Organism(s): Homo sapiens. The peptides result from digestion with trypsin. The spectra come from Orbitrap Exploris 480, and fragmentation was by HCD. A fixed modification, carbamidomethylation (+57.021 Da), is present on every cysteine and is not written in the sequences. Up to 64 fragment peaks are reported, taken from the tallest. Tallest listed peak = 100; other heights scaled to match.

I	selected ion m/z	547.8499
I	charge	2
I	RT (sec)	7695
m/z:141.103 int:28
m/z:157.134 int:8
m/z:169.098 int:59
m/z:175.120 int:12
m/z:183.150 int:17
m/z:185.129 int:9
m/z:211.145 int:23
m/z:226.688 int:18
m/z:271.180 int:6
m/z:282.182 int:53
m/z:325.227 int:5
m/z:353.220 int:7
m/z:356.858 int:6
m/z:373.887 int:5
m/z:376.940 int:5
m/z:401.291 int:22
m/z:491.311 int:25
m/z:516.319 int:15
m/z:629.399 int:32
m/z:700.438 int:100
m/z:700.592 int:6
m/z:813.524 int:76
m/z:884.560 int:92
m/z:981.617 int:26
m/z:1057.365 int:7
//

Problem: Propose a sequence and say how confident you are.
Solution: LPAIALDLLR - 99%

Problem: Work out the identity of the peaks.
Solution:
* 175.120 = y1
* 401.291 = y3
* 516.319 = y4
* 629.399 = y5
* 700.438 = y6
* 813.524 = y7
* 884.560 = y8
* 981.617 = y9
* 491.311 = y9 2+
* 211.145 = b2
* 282.182 = b3
* 271.180 = y2-NH3
* 183.150 = a2
* 141.103 = int PA-CO
* 157.134 = int AI-CO
* 169.098 = int PA
* 185.129 = int AI
* 353.220 = int PAIA

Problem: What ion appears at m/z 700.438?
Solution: Assignment for m/z 700.438: y6, i.e. the last 6 residues (ALDLLR), charge 1+.